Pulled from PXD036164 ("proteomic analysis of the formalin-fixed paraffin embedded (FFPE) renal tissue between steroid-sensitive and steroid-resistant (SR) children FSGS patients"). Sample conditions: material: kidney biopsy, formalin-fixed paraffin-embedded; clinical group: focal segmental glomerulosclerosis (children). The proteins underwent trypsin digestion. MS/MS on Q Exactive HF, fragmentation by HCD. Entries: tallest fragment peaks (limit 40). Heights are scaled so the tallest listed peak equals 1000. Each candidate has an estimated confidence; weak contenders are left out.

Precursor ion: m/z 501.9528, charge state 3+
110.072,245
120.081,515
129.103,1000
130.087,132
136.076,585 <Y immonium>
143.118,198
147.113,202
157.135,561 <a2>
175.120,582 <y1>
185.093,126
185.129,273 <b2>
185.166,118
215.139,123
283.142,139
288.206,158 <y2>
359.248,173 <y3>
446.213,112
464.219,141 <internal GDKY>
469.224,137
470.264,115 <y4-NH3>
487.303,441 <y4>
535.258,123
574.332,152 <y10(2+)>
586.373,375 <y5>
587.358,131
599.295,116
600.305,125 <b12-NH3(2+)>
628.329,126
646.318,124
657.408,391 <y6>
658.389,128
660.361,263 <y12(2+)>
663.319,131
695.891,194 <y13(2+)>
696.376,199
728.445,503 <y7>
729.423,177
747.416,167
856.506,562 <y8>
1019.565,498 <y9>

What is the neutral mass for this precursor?
1502.837 Da, found by subtracting 1.00728 from the m/z and multiplying the difference by 3.

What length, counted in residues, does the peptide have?
A total of 14 residues.

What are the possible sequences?
1. LAGDKYQAAVQALR - very strong, 99%

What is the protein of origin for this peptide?
Serine hydroxymethyltransferase, cytosolic (SHMT1, P34896), residues 452 to 465.

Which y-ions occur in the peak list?
y1, y2, y3, y4, y5, y6, y7, y8, y9, y10, y12 and y13.

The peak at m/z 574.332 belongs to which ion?
Peak m/z 574.332 -> y10(2+): the last 10 residues (KYQAAVQALR), charge 2+.

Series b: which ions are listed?
b2.